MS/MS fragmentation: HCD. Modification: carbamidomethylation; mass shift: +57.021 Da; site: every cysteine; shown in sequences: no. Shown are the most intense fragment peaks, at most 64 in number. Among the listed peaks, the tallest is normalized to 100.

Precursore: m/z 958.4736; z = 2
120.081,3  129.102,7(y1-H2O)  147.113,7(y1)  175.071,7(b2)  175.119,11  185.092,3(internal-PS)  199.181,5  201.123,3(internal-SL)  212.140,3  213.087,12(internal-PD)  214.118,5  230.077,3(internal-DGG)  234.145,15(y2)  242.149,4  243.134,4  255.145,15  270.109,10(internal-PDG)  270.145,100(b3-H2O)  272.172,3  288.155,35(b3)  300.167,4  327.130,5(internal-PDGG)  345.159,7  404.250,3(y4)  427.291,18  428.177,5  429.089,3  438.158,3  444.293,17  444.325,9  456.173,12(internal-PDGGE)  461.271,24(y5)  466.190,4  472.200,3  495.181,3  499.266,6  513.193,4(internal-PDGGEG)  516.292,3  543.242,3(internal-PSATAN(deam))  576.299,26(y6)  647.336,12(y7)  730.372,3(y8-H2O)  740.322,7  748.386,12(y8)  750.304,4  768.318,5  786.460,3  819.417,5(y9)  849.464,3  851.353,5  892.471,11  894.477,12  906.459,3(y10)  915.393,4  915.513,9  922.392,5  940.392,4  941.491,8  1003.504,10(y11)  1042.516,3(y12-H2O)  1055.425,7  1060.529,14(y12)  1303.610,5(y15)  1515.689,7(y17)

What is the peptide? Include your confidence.
SSLLPDGGEGPSATAN(deam)GGLSK
How sure: 99%

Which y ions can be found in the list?
y1, y2, y4, y5, y6, y7, y8, y9, y10, y11, y12, y15 and y17.

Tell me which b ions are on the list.
b2 and b3.

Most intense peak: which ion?
It is b3-H2O at m/z 270.145: the first 3 residues (SSL), charge 1+ after loss of water.